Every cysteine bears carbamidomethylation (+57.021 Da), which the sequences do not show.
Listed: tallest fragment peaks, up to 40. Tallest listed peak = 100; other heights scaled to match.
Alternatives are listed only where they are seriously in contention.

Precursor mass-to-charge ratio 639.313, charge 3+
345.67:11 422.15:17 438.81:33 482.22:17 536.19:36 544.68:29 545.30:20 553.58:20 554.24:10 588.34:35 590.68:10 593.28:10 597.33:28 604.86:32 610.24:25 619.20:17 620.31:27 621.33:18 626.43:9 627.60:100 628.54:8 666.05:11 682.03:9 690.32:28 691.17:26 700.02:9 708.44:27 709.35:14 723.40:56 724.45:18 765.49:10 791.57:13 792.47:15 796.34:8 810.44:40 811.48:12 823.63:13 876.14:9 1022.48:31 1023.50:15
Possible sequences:
  APSLLQLSPDWATNSCR: 0.99
Mods: only the fixed ones
Molecular formula: C82H130N24O27S
Matched intensity: 52%
Order not shown by the fragments: A1-L5, P9-D10, A12-T13, C16-R17
What each peak is: 723.40 b7+ | 810.44 b8+ | 536.19 y4+ | 588.34 y10-H2O++ | 604.86 b11++ | 1022.48 b10+ | 597.33 y10++ | 610.24 b6+ | 553.58 y9++ | 724.45 b7+ M+1 | 422.15 y3+ | 482.22 b5+ | 619.20 y5-H2O+ | 1023.50 b10+ M+1 | 792.47 b8-H2O+ | 791.57 b15++ | 811.48 b8+ M+1 | 765.49 y13-H2O++ | 593.28 b6-NH3+ | 682.03 b13-H2O++

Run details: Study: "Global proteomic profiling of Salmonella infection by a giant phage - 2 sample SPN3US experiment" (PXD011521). Proteolysis: trypsin. The peptides were measured on LTQ Orbitrap Velos. Fragment masses are of low resolution, good to about 0.5 m/z.